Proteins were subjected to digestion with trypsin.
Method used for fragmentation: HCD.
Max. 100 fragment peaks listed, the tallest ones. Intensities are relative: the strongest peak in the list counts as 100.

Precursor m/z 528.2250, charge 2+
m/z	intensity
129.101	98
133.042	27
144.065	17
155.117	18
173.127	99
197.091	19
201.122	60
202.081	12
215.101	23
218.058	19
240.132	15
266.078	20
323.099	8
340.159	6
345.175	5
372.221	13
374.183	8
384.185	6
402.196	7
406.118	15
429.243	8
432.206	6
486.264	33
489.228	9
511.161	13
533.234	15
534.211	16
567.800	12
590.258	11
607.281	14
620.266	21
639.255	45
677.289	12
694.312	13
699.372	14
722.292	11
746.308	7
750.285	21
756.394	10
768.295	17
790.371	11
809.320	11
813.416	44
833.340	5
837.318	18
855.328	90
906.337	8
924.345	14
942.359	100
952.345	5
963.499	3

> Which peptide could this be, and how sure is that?
LSSEKGMGC[Carbamidomethyl]S - 0.99

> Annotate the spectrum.
266.078 y2 +C[Carbamidomethyl]S | 323.099 y3 +G | 511.161 y5 +GM | 639.255 y6 +K | 768.295 y7 +E | 855.328 y8 +S | 942.359 y9 +S | 201.122 b2 +LS | 790.371 b8 | 750.285 y7-H2O | 837.318 y8-H2O | 924.345 y9-H2O | 173.127 a2 | 218.058 int. GC[Carbamidomethyl] | 345.175 int. SEK | 374.183 int. KGMG | 402.196 int. SEKG | 406.118 int. GMGC[Carbamidomethyl] | 432.206 int. SSEK | 133.042 imm. C(cam)